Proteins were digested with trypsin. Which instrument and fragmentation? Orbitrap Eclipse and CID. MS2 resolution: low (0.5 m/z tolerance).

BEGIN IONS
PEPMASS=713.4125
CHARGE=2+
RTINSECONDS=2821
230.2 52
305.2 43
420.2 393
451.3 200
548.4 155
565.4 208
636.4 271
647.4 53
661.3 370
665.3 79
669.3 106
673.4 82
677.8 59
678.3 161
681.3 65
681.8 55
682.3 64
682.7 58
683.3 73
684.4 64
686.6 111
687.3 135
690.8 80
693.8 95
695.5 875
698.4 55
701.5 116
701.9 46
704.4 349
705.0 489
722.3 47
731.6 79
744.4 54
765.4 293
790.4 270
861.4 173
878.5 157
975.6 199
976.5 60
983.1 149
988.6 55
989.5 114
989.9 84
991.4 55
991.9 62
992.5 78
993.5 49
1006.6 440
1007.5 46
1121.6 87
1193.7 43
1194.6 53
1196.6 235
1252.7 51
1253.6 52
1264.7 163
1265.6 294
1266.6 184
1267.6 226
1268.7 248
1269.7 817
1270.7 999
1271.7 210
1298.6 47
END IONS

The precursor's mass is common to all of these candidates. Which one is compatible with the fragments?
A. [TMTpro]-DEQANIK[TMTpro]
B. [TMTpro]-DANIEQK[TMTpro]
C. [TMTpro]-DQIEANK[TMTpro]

Which one? C, [TMTpro]-DQIEANK[TMTpro]. Matched b and y ions by option: 6 for A, 4 for B and 12 for C.

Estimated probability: 0.99
Ions assigned: 420.2 b1, 451.3 y1, 548.4 b2 or y2-NH3, 565.4 y2, 636.4 y3, 661.3 b3, 704.4 parent-H2O^2, 765.4 y4, 790.4 b4, 861.4 b5, 878.5 y5, 975.6 b6, 976.5 b6+i, 988.6 y6-H2O, 989.5 y6-NH3, 1006.6 y6, 1007.5 y6+i